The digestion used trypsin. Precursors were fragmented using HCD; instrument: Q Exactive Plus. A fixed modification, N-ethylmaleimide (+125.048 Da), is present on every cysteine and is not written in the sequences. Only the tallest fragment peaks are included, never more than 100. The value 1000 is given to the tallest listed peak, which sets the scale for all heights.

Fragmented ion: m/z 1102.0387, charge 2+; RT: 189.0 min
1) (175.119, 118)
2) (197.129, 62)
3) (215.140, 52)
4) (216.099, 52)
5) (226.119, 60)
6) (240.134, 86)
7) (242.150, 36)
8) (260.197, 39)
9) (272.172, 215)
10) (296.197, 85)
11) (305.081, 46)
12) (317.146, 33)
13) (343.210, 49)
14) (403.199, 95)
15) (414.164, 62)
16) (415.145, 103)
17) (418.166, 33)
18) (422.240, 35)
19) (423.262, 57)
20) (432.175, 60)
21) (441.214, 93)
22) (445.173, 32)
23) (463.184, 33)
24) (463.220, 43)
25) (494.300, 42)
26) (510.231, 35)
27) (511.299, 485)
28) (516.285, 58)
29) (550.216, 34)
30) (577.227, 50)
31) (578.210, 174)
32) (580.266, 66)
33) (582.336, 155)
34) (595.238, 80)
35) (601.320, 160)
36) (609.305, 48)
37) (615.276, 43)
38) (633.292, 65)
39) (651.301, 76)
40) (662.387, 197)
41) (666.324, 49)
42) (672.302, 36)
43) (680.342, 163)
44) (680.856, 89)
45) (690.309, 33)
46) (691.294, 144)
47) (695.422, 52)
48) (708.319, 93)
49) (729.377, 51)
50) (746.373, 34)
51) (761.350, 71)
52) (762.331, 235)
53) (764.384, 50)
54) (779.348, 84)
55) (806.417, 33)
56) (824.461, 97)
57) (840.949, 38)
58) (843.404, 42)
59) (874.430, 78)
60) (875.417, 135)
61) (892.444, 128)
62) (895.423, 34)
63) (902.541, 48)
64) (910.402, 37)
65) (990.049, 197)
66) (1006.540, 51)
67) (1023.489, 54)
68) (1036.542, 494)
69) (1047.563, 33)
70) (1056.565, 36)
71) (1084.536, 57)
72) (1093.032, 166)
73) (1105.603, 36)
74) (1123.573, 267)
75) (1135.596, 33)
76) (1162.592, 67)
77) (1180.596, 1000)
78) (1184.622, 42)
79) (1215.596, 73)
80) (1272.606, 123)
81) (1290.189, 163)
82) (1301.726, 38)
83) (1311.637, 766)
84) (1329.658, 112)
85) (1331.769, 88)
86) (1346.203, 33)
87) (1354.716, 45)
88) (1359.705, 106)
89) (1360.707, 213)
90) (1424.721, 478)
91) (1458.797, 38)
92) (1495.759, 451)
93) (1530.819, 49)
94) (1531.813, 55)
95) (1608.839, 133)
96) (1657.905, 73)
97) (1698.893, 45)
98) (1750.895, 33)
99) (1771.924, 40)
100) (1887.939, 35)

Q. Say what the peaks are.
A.
y1	175.119
b2	216.099
APA internal	240.134
y2	272.172
b3	317.146
y3	343.210
b4-H2O	414.164
b4-NH3	415.145
b4	432.175
DYLA internal	463.220
y5	511.299
b5-H2O	577.227
b5-NH3	578.210
y6	582.336
b5	595.238
b6-H2O	690.309
b6-NH3	691.294
y7	695.422
b6	708.319
b7-H2O	761.350
b7-NH3	762.331
b7	779.348
y8	824.461
b8-H2O	874.430
b8-NH3	875.417
b8	892.444
b9	1023.489
y10	1036.542
precursor-H2O^2+	1093.032
y11	1123.573
y12-H2O	1162.592
y12	1180.596
y13	1311.637
y14	1424.721
y15	1495.759
y16	1608.839
y17	1771.924

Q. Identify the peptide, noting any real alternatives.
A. QSTDYLALMGSPDELAPAAPR
Chance of being right: 99%

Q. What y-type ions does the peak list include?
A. y1, y2, y3, y5, y6, y7, y8, y10, y11, y12, y13, y14, y15, y16 and y17.

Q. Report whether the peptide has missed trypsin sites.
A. No.

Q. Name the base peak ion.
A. m/z 1180.596 is due to y12, that is, the last 12 residues (GSPDELAPAAPR), charge 1+.